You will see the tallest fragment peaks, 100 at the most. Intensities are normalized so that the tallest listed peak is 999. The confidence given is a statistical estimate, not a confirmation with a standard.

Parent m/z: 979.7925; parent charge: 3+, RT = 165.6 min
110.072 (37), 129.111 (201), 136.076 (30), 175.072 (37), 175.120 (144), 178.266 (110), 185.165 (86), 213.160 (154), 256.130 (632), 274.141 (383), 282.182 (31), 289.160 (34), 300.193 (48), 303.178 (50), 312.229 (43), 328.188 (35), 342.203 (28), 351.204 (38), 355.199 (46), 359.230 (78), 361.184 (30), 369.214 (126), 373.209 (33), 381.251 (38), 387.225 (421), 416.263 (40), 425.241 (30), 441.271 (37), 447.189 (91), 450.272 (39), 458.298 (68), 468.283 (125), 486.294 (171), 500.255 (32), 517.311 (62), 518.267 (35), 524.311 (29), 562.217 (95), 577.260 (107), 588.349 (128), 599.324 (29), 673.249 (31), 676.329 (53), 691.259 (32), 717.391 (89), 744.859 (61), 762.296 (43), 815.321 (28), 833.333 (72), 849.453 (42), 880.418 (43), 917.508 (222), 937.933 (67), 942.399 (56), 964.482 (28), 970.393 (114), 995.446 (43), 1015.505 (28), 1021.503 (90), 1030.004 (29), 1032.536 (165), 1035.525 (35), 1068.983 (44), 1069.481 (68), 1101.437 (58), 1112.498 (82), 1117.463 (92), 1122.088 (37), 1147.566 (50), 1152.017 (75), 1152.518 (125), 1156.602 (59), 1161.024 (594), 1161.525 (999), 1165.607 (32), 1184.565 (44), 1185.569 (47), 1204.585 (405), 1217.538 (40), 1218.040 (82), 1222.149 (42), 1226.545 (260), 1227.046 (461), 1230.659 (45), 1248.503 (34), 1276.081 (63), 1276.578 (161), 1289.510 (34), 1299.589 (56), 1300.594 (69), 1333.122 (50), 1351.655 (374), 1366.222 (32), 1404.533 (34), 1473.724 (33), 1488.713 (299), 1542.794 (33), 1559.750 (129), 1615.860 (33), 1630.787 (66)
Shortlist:
#1 SSVLVMPSFDDEAAHFGDDSIEATIQR 0.99
Calculated mass: 2936.3498 Da | Mass error: +2.0 ppm | Share of listed intensity explained: 78% | Bonds covered: 24 of 26 | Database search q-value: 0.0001 | Species: Rhizobium etli | Measured neutral mass: 2936.356 Da | Residues whose order the peaks leave open: S20-I21
Annotated peaks:
immonium H	110.072
b2	175.072
y1	175.120
int(VL-CO)	185.165
int(VL)	213.160
b3-H2O	256.130
b3	274.141
int(SVL-H2O)	282.182
int(SVL)	300.193
y2	303.178
int(VLV)	312.229
a4	359.230
b4-H2O	369.214
b4	387.225
y3	416.263
int(PSFD)	447.189
a5	458.298
b5-H2O	468.283
b5	486.294
y4	517.311
int(PSFDD)	562.217
y5	588.349
b6-H2O	599.324
y12^2	676.329
int(PSFDDE)	691.259
y6	717.391
y13^2	744.859
y16^2	880.418
y8	917.508
y17^2	937.933
y18^2	995.446
y9-NH3	1015.505
y9	1032.536
y19^2	1068.983
y19^2 M+1	1069.481
y20^2	1112.498
y10	1147.566
y21-H2O^2	1152.017
y21-NH3^2	1152.518
y21^2	1161.024
y21^2 M+1	1161.525
y11	1204.585
y22-H2O^2	1217.538
y22-NH3^2	1218.040
y22^2	1226.545
y22^2 M+1	1227.046
y23^2	1276.081
y23^2 M+1	1276.578
y12	1351.655
y13	1488.713
y14	1559.750
y15	1630.787

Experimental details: Sample organism: Rhizobium etli CFN 42. Sample details: strain: CFN42; material: free-living cells; setting: free-living culture; time: 6 h growth; medium: minimal medium with ammonium chloride and succinate. enzyme=trypsin. Spectra were recorded on LTQ using HCD fragmentation.